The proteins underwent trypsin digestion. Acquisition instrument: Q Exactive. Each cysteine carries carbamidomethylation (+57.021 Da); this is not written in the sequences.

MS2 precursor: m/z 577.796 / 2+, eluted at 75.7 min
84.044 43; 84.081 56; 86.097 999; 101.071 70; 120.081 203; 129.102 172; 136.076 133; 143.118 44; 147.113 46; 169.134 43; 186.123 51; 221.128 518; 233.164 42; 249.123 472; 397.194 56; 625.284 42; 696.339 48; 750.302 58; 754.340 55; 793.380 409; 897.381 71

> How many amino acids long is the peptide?
10 amino acid residues.

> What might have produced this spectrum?
1. TFIPASNYNK, near certain, 99%

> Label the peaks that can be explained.
y1 = 147.113; y7 = 793.380; y7 2+ = 397.194; b2 = 249.123; y1-H2O = 129.102; a2 = 221.128; imm K-NH3 = 84.081; imm L/I = 86.097; imm F = 120.081; imm Y = 136.076

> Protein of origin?
Large ribosomal subunit protein uL13c (rpl13, A0T0Z5, Thalassiosira pseudonana), residues 4 to 13.

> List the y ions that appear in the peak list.
y1 and y7.

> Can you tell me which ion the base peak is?
For m/z 86.097, the assignment is imm L/I: the immonium ion of leucine or isoleucine.